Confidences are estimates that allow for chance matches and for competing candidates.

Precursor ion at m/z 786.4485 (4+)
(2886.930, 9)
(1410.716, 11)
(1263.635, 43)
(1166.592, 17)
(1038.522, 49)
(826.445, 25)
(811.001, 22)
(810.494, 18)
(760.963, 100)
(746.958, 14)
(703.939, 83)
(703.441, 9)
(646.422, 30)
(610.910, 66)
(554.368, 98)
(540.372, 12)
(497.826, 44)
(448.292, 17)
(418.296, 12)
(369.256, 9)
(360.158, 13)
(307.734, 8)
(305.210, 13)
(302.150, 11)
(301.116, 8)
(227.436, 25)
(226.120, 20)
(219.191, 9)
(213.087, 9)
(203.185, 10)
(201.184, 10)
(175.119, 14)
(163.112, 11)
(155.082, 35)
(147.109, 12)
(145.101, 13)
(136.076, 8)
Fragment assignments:
| m/z | ion |
|---|---|
| 175.119 | y1 +R |
| 826.445 | y6 |
| 1038.522 | y8 +PD |
| 1166.592 | y10 +GA |
| 1263.635 | y11 +P |
| 1410.716 | y12 +F |
| 369.256 | b1++ +[+304.2054]-K[+304.2054] |
| 448.292 | b3++ +GT |
| 497.826 | b4++ +V |
| 554.368 | b5++ +L |
| 610.910 | b6++ +L |
| 646.422 | b7++ +A |
| 703.939 | b8++ +D |
| 760.963 | b9++ +N |
| 810.494 | b10++ +V |
| 155.082 | internal PG |
| 213.087 | internal PD |
| 226.120 | internal PGA |
| 302.150 | internal FPG |
| 136.076 | Y immonium |
| 305.210 | intact tag |
| 811.001 | b10++ isotope |
Sequences that fit:
  [+304.2054]-K[+304.2054]GTVLLADNVIFPGAPDFLEYVR - 0.99
Modifications: an iTRAQ 8-plex tag on the N-terminus and an iTRAQ 8-plex tag on K1
Calculated mass: 3141.7688 Da
Precursor mass error: -1.2 ppm
Explained intensity: 81%
Bond coverage: 15 of 22
Observed mass: 3141.765 Da
Order not fixed by the main ion series: G2-T3, G14-A15, P16-D17, F18-V22

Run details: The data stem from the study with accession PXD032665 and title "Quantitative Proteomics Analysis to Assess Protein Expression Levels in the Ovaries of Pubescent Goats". The sample under study is from Capra hircus. The sample: strain: Anhui white goat; material: ovary; itraq mix: prepubertal and pubertal ovaries. Cleavage enzyme: trypsin. For these measurements the instrument was Q Exactive HF.